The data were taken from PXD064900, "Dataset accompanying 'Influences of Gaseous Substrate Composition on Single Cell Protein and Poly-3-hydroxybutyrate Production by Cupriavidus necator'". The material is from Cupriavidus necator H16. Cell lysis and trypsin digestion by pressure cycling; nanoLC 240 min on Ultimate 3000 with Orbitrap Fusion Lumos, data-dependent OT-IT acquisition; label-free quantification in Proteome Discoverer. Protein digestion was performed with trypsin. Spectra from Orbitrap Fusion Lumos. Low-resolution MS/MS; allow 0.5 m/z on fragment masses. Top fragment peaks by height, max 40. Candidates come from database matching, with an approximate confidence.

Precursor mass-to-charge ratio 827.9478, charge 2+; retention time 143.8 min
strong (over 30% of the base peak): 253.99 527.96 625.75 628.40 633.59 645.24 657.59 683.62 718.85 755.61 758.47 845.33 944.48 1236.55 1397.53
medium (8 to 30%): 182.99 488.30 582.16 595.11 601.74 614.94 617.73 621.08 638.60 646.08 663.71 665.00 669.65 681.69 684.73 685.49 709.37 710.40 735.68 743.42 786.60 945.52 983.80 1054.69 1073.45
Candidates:
1. ALSM(+15.99)YEVSIPLFIR - 0.99
Modifications: oxidation on M4 | Calculated mass: 1653.8800 Da | Bonds covered: 7 of 13 | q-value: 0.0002 | From protein: DUF1993 domain-containing protein (H16_A1926, Q0KAE4) | Location: 2-15 | Species: Cupriavidus necator | Observed mass: 1653.881 Da | Order not fixed by the main ion series: A1-L2, S3-M4, P10-R14
Assignments:
645.24  y5
758.47  y6
845.33  y7
944.48  y8
1073.45  y9
1236.55  y10
735.68  y12^2
582.16  b5
253.99  b3-18
646.08  y5 13C
945.52  y8 13C